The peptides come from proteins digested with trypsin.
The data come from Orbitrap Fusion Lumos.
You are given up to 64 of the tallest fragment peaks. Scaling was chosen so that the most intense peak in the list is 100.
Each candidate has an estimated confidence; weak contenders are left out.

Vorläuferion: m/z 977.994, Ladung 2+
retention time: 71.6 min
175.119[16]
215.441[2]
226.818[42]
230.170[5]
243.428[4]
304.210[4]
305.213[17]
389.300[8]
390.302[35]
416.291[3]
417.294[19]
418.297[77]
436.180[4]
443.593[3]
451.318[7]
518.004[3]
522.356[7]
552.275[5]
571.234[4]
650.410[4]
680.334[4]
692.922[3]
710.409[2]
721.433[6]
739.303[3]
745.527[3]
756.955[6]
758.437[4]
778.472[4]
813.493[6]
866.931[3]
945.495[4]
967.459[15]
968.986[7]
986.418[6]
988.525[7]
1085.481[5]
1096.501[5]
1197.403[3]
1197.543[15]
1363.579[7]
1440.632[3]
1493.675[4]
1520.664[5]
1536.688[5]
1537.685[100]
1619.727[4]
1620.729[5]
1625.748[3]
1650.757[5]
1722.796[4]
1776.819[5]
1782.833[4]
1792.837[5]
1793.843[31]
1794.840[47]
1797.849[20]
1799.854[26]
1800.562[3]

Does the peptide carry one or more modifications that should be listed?
Yes. To report: a TMTpro tag on the N-terminus.

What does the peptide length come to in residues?
13 residues in total.

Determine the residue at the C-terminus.
Residue: arginine (R).

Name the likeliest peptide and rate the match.
[TMTpro]-LPNETEWTQVYDR, confident

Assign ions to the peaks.
175.12 [y1], 305.21 [whole tag], 390.30 [a1], 418.30 [b1], 436.18 [y3-NH3], 552.28 [y4], 571.23 [internal-PNETE], 680.33 [y5], 758.44 [b4], 967.46 [y7], 968.99 [parent-H2O²⁺], 988.53 [b6], 1096.50 [y8], 1197.54 [y9], 1440.63 [y11], 1520.66 [y12-NH3], 1537.69 [y12]

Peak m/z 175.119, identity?
The identity of the m/z 175.119 peak is y1: the last residue (R), charge 1+.

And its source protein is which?
diguanylate cyclase (Bd0742, Q6MPU8), residues 288 to 300.